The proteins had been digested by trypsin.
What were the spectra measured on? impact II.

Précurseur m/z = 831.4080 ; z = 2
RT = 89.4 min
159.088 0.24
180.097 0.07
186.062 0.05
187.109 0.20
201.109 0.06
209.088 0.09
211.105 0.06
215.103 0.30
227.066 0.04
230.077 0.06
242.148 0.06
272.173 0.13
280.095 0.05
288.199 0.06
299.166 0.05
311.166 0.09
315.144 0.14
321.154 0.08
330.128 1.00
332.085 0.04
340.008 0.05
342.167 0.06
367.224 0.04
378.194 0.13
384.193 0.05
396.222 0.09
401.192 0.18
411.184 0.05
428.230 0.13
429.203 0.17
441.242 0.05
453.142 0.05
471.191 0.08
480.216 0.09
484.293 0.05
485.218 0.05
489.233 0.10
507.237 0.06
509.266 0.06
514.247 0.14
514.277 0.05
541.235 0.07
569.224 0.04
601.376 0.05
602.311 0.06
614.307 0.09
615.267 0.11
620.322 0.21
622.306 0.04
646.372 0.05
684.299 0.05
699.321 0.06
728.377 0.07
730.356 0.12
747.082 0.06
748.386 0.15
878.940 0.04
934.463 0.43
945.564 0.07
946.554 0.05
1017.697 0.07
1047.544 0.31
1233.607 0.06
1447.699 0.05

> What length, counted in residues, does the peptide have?
Residues: 14.

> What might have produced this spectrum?
DVDVWLWQLEGSSK
Confidence: very strong

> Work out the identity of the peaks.
a2 = 187.109 | b2 = 215.103 | internal QL = 242.148 | internal WQ = 315.144 | b3 = 330.128 | y4 = 378.194 | b4-H2O = 411.184 | internal LWQ = 428.230 | b4 = 429.203 | y5-H2O = 489.233 | y5 = 507.237 | y6-H2O = 602.311 | internal WLWQ = 614.307 | b5 = 615.267 | y6 = 620.322 | y7 = 748.386 | y8 = 934.463 | y9 = 1047.544 | y10 = 1233.607 | y12 = 1447.699